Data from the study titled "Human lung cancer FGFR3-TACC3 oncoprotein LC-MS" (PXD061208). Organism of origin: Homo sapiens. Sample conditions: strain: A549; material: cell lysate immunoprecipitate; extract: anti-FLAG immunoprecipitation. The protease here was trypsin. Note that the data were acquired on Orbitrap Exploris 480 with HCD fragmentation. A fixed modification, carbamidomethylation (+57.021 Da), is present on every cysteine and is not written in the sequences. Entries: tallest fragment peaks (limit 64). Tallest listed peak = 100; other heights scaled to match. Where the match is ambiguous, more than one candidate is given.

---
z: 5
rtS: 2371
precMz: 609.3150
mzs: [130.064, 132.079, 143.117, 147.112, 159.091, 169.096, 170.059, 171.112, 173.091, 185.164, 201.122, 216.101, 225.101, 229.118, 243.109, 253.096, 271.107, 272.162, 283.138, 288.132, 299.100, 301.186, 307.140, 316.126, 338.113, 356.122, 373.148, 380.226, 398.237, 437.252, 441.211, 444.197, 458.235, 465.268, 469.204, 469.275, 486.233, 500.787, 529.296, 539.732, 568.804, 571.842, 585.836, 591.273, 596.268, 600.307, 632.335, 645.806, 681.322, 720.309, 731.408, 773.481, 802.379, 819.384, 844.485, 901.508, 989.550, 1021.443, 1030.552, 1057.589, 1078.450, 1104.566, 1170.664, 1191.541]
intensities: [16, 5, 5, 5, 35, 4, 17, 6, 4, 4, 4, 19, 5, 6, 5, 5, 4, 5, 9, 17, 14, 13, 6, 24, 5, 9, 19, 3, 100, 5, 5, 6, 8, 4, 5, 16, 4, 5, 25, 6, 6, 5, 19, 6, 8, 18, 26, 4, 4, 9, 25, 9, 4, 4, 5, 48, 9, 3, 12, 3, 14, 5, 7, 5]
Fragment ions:
m/z 147.112: y1
m/z 307.140: y2
m/z 444.197: y3
m/z 591.273: y4
m/z 720.309: y5
m/z 819.384: y6
m/z 1021.443: y8
m/z 1078.450: y9
m/z 539.732: y9^2
m/z 1191.541: y10
m/z 596.268: y10^2
m/z 645.806: y11^2
m/z 681.322: y12^2
m/z 465.268: b8^2
m/z 500.787: b9^2
m/z 1057.589: b10
m/z 529.296: b10^2
m/z 1170.664: b11
m/z 585.836: b11^2
Ranked matches:
1. SPHRPILQAGLPANQTAVLGSDVEFHCK: firm
Modified residues: only the fixed ones
Chemical formula: C133H212N40O40S
Monoisotopic mass: 3041.5505 Da
Backbone bonds with an ion: 15 of 27
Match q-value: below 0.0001
Protein's organism: Homo sapiens
Observed mass: 3041.539 Da
Looks chimeric with: WEGLVYAPPGK (2+), giving y3 301.186, b2 316.126, b3 373.148, y4 398.237, y5 469.275, b4 486.233, y6 632.335, y7 731.408, y8 844.485, y9 901.508, y10 1030.552